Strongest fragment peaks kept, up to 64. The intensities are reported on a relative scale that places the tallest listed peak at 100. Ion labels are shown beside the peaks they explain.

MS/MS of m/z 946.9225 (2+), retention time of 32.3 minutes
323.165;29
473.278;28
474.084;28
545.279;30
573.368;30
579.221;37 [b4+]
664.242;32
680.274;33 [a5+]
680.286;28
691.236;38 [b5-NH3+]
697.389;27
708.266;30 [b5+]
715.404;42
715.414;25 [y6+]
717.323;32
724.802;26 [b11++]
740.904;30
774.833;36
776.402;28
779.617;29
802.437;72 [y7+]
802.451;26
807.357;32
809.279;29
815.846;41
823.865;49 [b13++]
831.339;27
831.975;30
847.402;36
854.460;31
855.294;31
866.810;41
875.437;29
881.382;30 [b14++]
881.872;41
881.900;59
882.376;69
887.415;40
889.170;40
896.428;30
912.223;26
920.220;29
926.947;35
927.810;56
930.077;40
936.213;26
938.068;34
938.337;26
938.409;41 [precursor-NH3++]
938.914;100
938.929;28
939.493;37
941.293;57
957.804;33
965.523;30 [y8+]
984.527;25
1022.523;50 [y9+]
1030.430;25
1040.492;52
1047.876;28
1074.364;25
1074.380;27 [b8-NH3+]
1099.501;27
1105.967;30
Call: WYDNEYGYSNRVVDL (confident, 99%)
Mods: none
Formula: C86H117N21O28
Monoisotopic mass: 1891.8377 Da
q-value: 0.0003
Precursor neutral mass: 1891.830 Da

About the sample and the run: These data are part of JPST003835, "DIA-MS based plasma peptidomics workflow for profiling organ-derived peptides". Sample species: Mus musculus. Conditions of this sample: material: muscle; extract: endogenous peptide extract. Which protease was used? None; the peptides were measured undigested. Source instrument: timsTOF HT.